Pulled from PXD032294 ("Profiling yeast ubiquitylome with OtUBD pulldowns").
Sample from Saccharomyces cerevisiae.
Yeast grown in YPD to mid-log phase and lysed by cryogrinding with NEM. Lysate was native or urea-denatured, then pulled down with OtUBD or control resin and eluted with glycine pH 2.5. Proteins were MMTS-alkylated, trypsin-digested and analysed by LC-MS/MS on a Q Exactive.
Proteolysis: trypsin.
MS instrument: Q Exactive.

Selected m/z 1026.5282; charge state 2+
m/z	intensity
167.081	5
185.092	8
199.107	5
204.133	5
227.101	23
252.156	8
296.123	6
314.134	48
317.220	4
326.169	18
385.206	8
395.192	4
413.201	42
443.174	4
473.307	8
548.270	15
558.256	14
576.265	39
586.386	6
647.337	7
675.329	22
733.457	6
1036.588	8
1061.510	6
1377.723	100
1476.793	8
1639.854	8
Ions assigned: 204.133 [y2] | 317.220 [y3] | 473.307 [y5] | 586.386 [y6] | 733.457 [y7] | 1036.588 [y10] | 1377.723 [y13] | 1476.793 [y14] | 1639.854 [y15] | 185.092 [b2] | 314.134 [b3] | 413.201 [b4] | 576.265 [b5] | 675.329 [b6] | 167.081 [b2-18] | 296.123 [b3-18] | 395.192 [b4-18] | 558.256 [b5-18] | 385.206 [a4] | 548.270 [a5] | 647.337 [a6] | 199.107 [PE-28 internal] | 227.101 [PE internal] | 326.169 [PEV internal] | 443.174 [PEDT internal]
Peptide call: SPEVYVPEDTTTFLGVIGK
Probability correct: 99%
PTMs: none
Calculated mass: 2051.0463 Da
Precursor error: -2.2 ppm
Source protein: Inhibitory regulator protein IRA2 (IRA2, P19158)
Location: 2363-2381
Organism: Saccharomyces cerevisiae
Neutral mass: 2051.042 Da
Residues whose order the peaks leave open: S1-P2, P7-D9, G15-V16, G18-K19